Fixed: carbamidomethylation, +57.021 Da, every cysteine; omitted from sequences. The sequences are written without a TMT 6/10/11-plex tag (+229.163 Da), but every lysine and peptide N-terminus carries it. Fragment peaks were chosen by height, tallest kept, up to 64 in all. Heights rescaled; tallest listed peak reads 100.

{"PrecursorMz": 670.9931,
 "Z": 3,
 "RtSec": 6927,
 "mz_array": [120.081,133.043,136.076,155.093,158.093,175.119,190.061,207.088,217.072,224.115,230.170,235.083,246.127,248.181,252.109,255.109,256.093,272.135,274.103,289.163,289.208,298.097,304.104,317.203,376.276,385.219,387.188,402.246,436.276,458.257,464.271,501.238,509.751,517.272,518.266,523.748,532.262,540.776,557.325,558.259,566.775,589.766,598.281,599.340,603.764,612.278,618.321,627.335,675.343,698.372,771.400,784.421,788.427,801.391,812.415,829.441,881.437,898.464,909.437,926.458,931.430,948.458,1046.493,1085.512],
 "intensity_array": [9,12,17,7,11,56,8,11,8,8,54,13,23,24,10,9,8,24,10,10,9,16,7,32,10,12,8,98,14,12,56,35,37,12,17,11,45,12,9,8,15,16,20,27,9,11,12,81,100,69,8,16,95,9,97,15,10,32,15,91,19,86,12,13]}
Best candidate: SFYANNHCIGTDLNR
Match probability: 99%
Other candidates: none found
Formula: C83[13C]4H132N25[15N]O27S
Calculated mass: 2009.9580 Da
Mass error: -0.3 ppm
Explained intensity: 80%
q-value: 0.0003
From protein: Carboxypeptidase B2 (CPB2, Q96IY4)
Location: 243-257
Protein's organism: Homo sapiens
Precursor neutral mass: 2009.957 Da
Order taken from the database: none
Peak identities:
F immonium 120.081
C(cam) immonium 133.043
Y immonium 136.076
y1-17 158.093
y1 175.119
internal NH-28 224.115
tag ion 230.170
internal NH 252.109
internal GTD-18 256.093
y2-17 272.135
internal GTD 274.103
y2 289.163
a1 289.208
internal HC 298.097
b1 317.203
y3-17 385.219
internal IGTD 387.188
y3 402.246
a2 436.276
b2 464.271
y4 517.272
b7-17^2+ 523.748
b7^2+ 532.262
a3 599.340
b8-17^2+ 603.764
b8^2+ 612.278
y5 618.321
b3 627.335
y6 675.343
b4 698.372
y7-17 771.400
a5 784.421
y7 788.427
b5 812.415
a6 898.464
b6-17 909.437
b6 926.458
y8-17 931.430
y8 948.458
b7-17 1046.493
y9 1085.512

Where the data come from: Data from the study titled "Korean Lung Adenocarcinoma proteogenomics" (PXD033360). Sample source (organism): Homo sapiens. Sample conditions: material: lung tissue; clinical group: never-smoker lung adenocarcinoma without EGFR or ALK alteration; extract: tryptic peptides, high-pH reversed-phase fraction, global proteome; fraction: 20. Digestion: trypsin. Data were collected with HCD fragmentation on Q Exactive.